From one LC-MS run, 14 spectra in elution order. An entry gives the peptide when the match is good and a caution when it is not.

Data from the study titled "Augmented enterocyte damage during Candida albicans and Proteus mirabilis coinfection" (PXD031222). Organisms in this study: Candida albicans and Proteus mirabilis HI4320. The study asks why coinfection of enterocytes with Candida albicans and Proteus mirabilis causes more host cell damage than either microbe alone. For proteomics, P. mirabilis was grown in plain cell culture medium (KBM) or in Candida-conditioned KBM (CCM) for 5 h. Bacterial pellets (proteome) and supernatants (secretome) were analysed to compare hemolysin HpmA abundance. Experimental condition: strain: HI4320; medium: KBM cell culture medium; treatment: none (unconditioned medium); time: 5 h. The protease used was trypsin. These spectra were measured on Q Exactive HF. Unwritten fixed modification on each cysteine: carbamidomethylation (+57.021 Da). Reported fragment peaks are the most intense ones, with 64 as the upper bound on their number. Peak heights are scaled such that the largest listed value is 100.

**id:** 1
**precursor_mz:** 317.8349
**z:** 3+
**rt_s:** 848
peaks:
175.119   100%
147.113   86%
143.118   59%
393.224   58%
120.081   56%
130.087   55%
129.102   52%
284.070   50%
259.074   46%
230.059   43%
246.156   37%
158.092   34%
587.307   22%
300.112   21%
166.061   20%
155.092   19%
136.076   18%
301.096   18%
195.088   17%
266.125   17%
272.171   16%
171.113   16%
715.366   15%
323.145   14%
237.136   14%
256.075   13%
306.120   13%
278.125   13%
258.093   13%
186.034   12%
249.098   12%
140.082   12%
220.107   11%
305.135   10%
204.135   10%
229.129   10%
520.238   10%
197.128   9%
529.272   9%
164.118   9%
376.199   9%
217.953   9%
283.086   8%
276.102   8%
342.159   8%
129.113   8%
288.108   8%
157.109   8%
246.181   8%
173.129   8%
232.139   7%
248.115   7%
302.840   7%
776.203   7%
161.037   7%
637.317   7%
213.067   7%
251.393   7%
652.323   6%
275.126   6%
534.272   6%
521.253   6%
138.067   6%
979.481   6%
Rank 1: VHQGHFAR - 99%
PTMs: none
Precursor error: -0.6 ppm
Measured neutral mass: 950.483 Da
Fragment assignments: 175.119 = y1+, 393.224 = y3+, 120.081 = immonium F, 246.156 = y2+, 158.092 = y1-NH3+, 587.307 = y5+, 715.366 = y6+, 323.145 = int. HQG, 237.136 = b2+, 229.129 = y2-NH3+, 376.199 = y3-NH3+, 342.159 = int. GHF, 129.113 = immonium R, 157.109 = y1-H2O+

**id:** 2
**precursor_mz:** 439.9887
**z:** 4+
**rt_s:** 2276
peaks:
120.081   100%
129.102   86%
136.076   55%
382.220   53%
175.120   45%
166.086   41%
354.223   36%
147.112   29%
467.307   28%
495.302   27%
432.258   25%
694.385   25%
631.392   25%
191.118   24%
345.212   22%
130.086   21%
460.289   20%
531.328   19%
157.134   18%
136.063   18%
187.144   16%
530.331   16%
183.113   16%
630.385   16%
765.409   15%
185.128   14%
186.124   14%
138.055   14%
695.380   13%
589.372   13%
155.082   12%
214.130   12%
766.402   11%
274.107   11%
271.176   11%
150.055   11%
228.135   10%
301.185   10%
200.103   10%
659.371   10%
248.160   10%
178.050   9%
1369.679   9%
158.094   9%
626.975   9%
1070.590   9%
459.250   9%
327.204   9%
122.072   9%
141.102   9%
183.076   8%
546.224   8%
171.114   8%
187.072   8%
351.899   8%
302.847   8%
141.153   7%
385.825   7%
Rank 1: RGPAIAQAFDAEGKPTK - 99%
PTMs: none
Precursor error: -0.6 ppm
Measured neutral mass: 1755.926 Da
Fragment assignments: 120.081 = immonium F, 129.102 = y1-H2O+, 382.220 = b4+, 354.223 = a4+, 147.112 = y1+, 467.307 = a5+, 495.302 = b5+, 345.212 = y3+, 130.086 = y1-NH3+, 530.331 = y5+, 214.130 = b2+, 659.371 = y6+, 248.160 = y2+, 459.250 = y13+++, 327.204 = y3-H2O+

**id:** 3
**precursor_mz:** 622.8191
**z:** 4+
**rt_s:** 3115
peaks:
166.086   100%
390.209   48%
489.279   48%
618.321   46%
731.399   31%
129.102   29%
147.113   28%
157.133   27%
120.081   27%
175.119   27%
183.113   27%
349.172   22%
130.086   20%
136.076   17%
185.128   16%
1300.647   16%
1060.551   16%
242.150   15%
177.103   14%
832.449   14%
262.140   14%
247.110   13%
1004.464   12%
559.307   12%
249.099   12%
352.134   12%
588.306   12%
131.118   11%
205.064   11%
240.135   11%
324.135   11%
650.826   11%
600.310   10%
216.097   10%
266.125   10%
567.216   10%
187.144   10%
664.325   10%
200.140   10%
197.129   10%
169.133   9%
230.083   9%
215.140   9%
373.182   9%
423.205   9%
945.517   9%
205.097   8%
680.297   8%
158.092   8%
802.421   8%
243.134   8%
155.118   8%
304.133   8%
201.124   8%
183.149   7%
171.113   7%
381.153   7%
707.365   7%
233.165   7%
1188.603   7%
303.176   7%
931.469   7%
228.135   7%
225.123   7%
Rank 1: LQQHGQTALGEHQDITLEVSQR - 90%
PTMs: none
Precursor error: +0.3 ppm
Measured neutral mass: 2487.247 Da
Fragment assignments: 390.209 = y3+, 489.279 = y4+, 618.321 = y5+, 731.399 = y6+, 175.119 = y1+, 1300.647 = b12+, 1060.551 = y9+, 242.150 = b2+, 832.449 = y7+, 650.826 = b12++, 600.310 = y5-H2O+, 373.182 = y3-NH3+, 158.092 = y1-NH3+, 381.153 = int. HQD, 1188.603 = y10+, 303.176 = y2+, 225.123 = b2-NH3+

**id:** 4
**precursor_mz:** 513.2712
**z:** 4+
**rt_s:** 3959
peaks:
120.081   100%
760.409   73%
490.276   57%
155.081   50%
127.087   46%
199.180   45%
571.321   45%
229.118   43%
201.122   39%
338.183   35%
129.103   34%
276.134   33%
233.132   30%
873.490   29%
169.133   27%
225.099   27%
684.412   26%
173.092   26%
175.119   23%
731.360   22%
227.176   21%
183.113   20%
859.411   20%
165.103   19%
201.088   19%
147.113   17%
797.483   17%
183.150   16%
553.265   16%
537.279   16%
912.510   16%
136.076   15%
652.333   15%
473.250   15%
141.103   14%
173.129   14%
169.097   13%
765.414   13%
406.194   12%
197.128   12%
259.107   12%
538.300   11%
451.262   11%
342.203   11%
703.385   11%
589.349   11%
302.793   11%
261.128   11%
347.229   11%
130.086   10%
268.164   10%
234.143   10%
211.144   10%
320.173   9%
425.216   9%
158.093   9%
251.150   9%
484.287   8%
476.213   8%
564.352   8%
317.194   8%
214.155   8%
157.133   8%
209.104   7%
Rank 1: AEFQIIIAPAHQGHGYAAR - 90%
PTMs: none
Precursor error: +0.6 ppm
Measured neutral mass: 2049.056 Da
Fragment assignments: 120.081 = immonium F, 173.092 = a2+, 175.119 = y1+, 731.360 = y7+, 859.411 = y8+, 201.088 = b2+, 537.279 = y5+, 136.076 = immonium Y, 158.093 = y1-NH3+, 476.213 = b4+, 317.194 = y3+

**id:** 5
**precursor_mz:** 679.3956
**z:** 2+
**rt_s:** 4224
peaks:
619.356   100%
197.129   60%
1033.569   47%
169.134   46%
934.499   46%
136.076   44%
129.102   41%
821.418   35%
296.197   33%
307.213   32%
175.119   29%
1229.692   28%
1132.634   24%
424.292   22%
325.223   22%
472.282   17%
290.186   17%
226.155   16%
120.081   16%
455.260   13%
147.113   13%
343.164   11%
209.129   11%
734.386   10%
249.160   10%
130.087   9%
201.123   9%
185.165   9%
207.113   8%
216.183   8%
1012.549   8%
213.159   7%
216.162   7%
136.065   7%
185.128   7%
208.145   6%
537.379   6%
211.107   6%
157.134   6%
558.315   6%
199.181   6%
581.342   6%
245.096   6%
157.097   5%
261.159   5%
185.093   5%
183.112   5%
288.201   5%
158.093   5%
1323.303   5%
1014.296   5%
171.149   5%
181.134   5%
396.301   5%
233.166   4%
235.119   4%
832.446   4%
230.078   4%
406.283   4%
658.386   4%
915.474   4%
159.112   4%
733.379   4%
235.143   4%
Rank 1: KPVVISDFPSIR - 99%
PTMs: none
Precursor error: +0.1 ppm
Measured neutral mass: 1356.777 Da
Fragment assignments: 619.356 = y5+, 197.129 = int. PV, 1033.569 = y9+, 169.134 = int. PV-CO, 934.499 = y8+, 821.418 = y7+, 296.197 = int. PVV, 307.213 = b3-H2O+, 175.119 = y1+, 1229.692 = y11+, 1132.634 = y10+, 424.292 = b4+, 325.223 = b3+, 472.282 = y4+, 226.155 = b2+, 120.081 = immonium F, 455.260 = y4-NH3+, 209.129 = b2-NH3+, 734.386 = y6+, 201.123 = int. IS, 185.165 = int. VI-CO, 213.159 = int. VI, 208.145 = b2-H2O+, 537.379 = b5+, 558.315 = y10-NH3++, 157.097 = int. PS-CO, 185.093 = int. PS, 183.112 = int. IS-H2O, 288.201 = y2+, 158.093 = y1-NH3+, 406.283 = b4-H2O+

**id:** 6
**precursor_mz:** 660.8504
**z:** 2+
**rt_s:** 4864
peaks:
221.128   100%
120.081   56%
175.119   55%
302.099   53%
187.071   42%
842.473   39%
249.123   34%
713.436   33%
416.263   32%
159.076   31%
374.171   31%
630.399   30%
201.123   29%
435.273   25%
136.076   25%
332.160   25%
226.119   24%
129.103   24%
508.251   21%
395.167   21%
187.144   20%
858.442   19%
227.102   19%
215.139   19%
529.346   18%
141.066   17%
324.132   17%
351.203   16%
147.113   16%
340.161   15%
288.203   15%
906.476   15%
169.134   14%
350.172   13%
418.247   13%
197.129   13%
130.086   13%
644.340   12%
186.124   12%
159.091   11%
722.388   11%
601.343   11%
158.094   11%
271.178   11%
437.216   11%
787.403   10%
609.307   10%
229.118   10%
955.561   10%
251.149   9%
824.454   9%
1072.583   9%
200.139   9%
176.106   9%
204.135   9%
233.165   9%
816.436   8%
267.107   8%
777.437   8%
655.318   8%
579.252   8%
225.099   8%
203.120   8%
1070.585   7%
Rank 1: TFTLAGEHIFGK - 99%
PTMs: none
Precursor error: -0.9 ppm
Measured neutral mass: 1319.686 Da
Fragment assignments: 221.128 = a2+, 120.081 = immonium F, 249.123 = b2+, 332.160 = b3-H2O+, 129.103 = y1-H2O+, 395.167 = int. AGEH, 858.442 = y8+, 324.132 = int. GEH, 351.203 = y3+, 147.113 = y1+, 350.172 = b3+, 130.086 = y1-NH3+, 186.124 = y2-H2O+, 601.343 = y5+, 437.216 = int. GEHI, 787.403 = y7+, 1072.583 = y10+, 204.135 = y2+
Another precursor seems to contribute: GEDLEM[+15.9949]TIQLR, 2+, precursor 660.83. Ions: 175.119 = y1+, 187.071 = b2+, 288.203 = y2+, 302.099 = b3+, 416.263 = y3+, 529.346 = y4+, 906.476 = y7+

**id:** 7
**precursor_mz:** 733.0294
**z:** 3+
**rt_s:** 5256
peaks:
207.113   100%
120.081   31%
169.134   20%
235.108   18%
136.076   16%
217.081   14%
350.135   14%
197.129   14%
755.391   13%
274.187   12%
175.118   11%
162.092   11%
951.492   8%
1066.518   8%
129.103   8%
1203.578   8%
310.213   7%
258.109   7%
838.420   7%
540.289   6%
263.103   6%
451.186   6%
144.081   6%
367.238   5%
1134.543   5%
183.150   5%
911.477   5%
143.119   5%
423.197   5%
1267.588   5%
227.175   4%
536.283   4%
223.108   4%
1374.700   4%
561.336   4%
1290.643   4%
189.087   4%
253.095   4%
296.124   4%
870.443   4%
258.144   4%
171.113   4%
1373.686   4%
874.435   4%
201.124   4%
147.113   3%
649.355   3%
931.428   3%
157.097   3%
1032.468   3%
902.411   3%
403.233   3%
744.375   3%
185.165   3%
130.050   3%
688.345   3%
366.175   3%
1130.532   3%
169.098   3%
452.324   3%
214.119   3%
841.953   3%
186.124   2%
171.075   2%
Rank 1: SFDTPVLGLHDLM[+15.9949]SQHEVR - 99%
PTMs: oxidation on M13
Precursor error: +1.4 ppm
Measured neutral mass: 2196.066 Da
Fragment assignments: 207.113 = a2+, 120.081 = immonium F, 169.134 = int. PV-CO, 235.108 = b2+, 217.081 = int. DT, 350.135 = b3+, 197.129 = int. PV, 755.391 = y6+, 274.187 = y2+, 175.118 = y1+, 310.213 = int. PVL, 838.420 = y7-CH4SO+, 540.289 = y4+, 263.103 = int. FD, 451.186 = b4+, 143.119 = int. LG-CO, 423.197 = int. GLHD, 1267.588 = y10+, 1374.700 = y12-CH4SO+ isotope, 189.087 = int. DT-CO, 253.095 = int. HD, 171.113 = int. LG, 1373.686 = y12-CH4SO+, 902.411 = y7+, 403.233 = y3+, 366.175 = int. LHD, 1130.532 = y9+

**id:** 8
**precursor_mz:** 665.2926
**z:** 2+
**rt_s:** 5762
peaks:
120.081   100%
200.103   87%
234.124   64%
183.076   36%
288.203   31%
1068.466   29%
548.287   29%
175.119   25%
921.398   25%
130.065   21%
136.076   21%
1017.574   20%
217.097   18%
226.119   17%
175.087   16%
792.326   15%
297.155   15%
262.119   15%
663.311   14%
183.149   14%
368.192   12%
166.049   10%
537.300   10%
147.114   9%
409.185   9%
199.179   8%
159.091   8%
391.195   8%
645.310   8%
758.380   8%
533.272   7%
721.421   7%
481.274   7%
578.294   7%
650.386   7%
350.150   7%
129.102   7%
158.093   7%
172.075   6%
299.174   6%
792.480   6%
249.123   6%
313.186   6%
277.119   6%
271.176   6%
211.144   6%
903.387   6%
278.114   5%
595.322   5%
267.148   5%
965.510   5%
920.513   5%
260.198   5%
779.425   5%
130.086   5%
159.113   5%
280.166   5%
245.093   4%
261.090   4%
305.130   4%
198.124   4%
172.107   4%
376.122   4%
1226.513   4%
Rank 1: NFFEEDMEIR - 99%
PTMs: none
Precursor error: -0.0 ppm
Measured neutral mass: 1328.571 Da
Fragment assignments: 120.081 = immonium F, 234.124 = a2+, 288.203 = y2+, 1068.466 = y8+, 548.287 = y4+, 175.119 = y1+, 921.398 = y7+, 262.119 = b2+, 663.311 = y5+, 409.185 = b3+, 158.093 = y1-NH3+, 249.123 = int. FE-CO, 277.119 = int. FE, 271.176 = y2-NH3+, 903.387 = y7-H2O+, 245.093 = b2-NH3+, 261.090 = int. ME
Another precursor seems to contribute: AQLPQAALNYIK, 2+, precursor 665.38. Ions: 147.114 = y1+, 200.103 = b2+, 260.198 = y2+, 313.186 = b3+, 537.300 = y4+, 650.386 = y5+, 721.421 = y6+, 920.513 = y8+, 1017.574 = y9+

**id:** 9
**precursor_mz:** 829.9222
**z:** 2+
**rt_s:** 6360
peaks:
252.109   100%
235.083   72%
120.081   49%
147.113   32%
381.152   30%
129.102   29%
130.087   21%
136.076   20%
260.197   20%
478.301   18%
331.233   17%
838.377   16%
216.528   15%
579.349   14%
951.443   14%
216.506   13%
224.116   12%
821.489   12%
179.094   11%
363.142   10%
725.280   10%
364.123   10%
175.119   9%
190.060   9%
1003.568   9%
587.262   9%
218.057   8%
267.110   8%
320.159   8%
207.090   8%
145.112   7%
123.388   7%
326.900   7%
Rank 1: NHETNELLETFALK - 99%
PTMs: none
Precursor error: -0.8 ppm
Measured neutral mass: 1657.830 Da
Fragment assignments: 252.109 = b2+, 235.083 = b2-NH3+, 120.081 = immonium F, 147.113 = y1+, 381.152 = b3+, 129.102 = y1-H2O+, 130.087 = y1-NH3+, 260.197 = y2+, 478.301 = y4+, 331.233 = y3+, 838.377 = b7+, 579.349 = y5+, 951.443 = b8+, 224.116 = a2+, 821.489 = y7+, 363.142 = b3-H2O+, 725.280 = b6+, 364.123 = b3-NH3+, 267.110 = int. HE, 320.159 = int. TFA

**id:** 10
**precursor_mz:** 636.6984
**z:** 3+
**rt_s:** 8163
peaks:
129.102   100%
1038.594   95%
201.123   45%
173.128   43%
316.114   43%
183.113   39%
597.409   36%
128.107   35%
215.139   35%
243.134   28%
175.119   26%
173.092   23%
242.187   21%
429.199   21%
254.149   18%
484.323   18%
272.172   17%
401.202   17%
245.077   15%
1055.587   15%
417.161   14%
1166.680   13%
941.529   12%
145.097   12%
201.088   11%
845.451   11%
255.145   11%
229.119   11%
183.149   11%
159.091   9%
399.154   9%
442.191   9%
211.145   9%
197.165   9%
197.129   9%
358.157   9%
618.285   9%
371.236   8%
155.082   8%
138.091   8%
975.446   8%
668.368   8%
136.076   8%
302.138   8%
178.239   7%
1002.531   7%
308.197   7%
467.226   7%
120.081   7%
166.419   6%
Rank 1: VTAEDILKPGTADILVPR - 99%
PTMs: none
Precursor error: +0.3 ppm
Measured neutral mass: 1907.073 Da
Fragment assignments: 1038.594 = y10+, 201.123 = b2+, 173.128 = a2+, 316.114 = int. AED, 183.113 = b2-H2O+, 597.409 = y5+, 175.119 = y1+, 173.092 = int. TA, 242.187 = int. LK, 429.199 = int. AEDI, 254.149 = b3-H2O+, 484.323 = y4+, 272.172 = y2+, 401.202 = b4+, 245.077 = int. ED, 417.161 = int. TAED, 1166.680 = y11+, 941.529 = y9+, 145.097 = int. TA-CO, 201.088 = int. AE, 255.145 = y2-NH3+, 229.119 = int. DI, 442.191 = int. PGTAD, 197.129 = int. VP, 358.157 = int. EDI, 371.236 = y3+, 155.082 = int. PG

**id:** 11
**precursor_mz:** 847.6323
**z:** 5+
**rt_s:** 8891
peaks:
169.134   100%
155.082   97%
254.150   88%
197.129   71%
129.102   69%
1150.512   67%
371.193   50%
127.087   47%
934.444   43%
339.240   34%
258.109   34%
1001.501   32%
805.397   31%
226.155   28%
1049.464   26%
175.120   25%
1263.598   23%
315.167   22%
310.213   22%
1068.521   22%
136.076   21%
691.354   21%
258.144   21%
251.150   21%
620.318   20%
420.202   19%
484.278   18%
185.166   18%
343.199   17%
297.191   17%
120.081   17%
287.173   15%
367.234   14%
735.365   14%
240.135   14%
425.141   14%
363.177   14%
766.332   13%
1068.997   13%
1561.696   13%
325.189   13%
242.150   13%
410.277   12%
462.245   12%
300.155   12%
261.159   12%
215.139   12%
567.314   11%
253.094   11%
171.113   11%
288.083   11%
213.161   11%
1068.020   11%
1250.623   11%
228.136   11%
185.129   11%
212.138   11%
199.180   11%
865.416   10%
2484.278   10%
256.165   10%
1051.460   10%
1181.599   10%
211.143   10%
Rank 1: SGIGPVIAADIIHDGDVEIVKPQHVICHLTDENASINMR - 90%
PTMs: only the fixed ones
Precursor error: -1.4 ppm
Measured neutral mass: 4233.125 Da
Fragment assignments: 254.150 = int. GPV, 1150.512 = y10+, 371.193 = int. IAAD, 934.444 = y8+, 258.109 = int. AAD, 805.397 = y7+, 1049.464 = y9+, 175.120 = y1+, 1263.598 = y11+, 315.167 = b4+, 310.213 = int. PVI, 1068.521 = y18++ isotope, 691.354 = y6+, 258.144 = b3+, 620.318 = y5+, 420.202 = y3+, 287.173 = a4+, 367.234 = int. IGPV, 735.365 = int. PQHVIC, 240.135 = b3-H2O+, 425.141 = int. HDGD, 363.177 = int. PQH, 325.189 = int. GIGP, 462.245 = int. PQHV, 300.155 = int. ADI, 567.314 = int. PVIAAD, 288.083 = int. DGD, 1068.020 = y18++, 228.136 = int. GIG, 256.165 = int. IAA, 1181.599 = y20++

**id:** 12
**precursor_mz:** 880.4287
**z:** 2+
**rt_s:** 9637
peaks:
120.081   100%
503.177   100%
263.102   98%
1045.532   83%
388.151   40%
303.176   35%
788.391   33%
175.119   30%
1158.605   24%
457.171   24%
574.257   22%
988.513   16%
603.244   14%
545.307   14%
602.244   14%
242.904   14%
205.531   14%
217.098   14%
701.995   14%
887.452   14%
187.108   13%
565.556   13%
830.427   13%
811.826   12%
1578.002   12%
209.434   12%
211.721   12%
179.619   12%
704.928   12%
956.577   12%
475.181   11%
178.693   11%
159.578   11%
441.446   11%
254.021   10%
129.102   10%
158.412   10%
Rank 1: [-17.0265]-QEFDVIGTVNELEQR - 99%
PTMs: cyclisation to pyroglutamate on the N-terminus
Precursor error: +0.2 ppm
Measured neutral mass: 1758.843 Da
Fragment assignments: 120.081 = immonium F, 503.177 = b4+, 263.102 = int. FD, 1045.532 = y9+, 388.151 = b3+, 303.176 = y2+, 788.391 = y6+, 175.119 = y1+, 1158.605 = y10+, 988.513 = y8+, 545.307 = y4+, 602.244 = b5+, 887.452 = y7+, 475.181 = a4+

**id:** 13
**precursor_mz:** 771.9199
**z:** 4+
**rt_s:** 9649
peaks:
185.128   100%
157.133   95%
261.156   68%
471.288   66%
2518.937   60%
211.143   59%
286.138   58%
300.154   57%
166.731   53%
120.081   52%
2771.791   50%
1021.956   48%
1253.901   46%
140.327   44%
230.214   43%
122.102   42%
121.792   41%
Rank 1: LADAVDVALAISLHAPTDDIRDEIVPINK - 60%
Measured neutral mass: 3083.650 Da
Fragment assignments: 185.128 = b2+, 157.133 = a2+, 261.156 = y2+, 471.288 = y4+, 286.138 = int. DAV, 300.154 = b3+

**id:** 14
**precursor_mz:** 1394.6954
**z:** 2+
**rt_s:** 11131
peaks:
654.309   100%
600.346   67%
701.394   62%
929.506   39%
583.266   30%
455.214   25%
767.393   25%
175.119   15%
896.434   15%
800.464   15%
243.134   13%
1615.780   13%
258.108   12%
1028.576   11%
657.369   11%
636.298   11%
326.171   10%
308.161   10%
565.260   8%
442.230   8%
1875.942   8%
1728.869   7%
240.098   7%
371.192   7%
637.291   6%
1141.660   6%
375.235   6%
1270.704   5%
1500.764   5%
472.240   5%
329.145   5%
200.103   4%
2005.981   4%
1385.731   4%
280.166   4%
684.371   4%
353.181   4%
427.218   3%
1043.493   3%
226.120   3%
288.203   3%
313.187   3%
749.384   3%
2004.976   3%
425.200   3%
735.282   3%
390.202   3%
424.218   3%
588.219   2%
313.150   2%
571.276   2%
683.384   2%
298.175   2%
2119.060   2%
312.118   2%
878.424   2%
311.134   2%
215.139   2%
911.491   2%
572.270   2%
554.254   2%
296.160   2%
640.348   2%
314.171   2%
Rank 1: QTLEQALEFIDDDELVEVTPQSIR - 99%
PTMs: none
Precursor error: -1.9 ppm
Measured neutral mass: 2787.376 Da
Fragment assignments: 654.309 = b6-NH3+, 600.346 = y5+, 701.394 = y6+, 929.506 = y8+, 455.214 = b4-NH3+, 767.393 = b7-NH3+, 175.119 = y1+, 896.434 = b8-NH3+, 800.464 = y7+, 243.134 = int. LE, 1615.780 = y14+, 258.108 = int. EQ, 1028.576 = y9+, 326.171 = b3-NH3+, 442.230 = int. LEQA, 1875.942 = y16+, 1728.869 = y15+, 240.098 = int. EQ-H2O, 371.192 = int. LEQ, 1141.660 = y10+, 375.235 = y3+, 1270.704 = y11+, 1500.764 = y13+, 472.240 = b4+, 329.145 = int. EQA, 200.103 = int. QA, 2005.981 = y17+ isotope, 1385.731 = y12+, 280.166 = int. VTP-H2O, 684.371 = y6-NH3+, 353.181 = int. LEQ-H2O, 427.218 = int. EVTP, 226.120 = int. PQ, 288.203 = y2+, 313.187 = int. QAL, 2004.976 = y17+, 390.202 = int. LEF, 313.150 = int. PQS, 683.384 = y6-H2O+, 298.175 = int. VTP, 311.134 = int. EQA-H2O, 215.139 = int. TL, 911.491 = y8-H2O+, 296.160 = int. ALE-H2O, 314.171 = int. ALE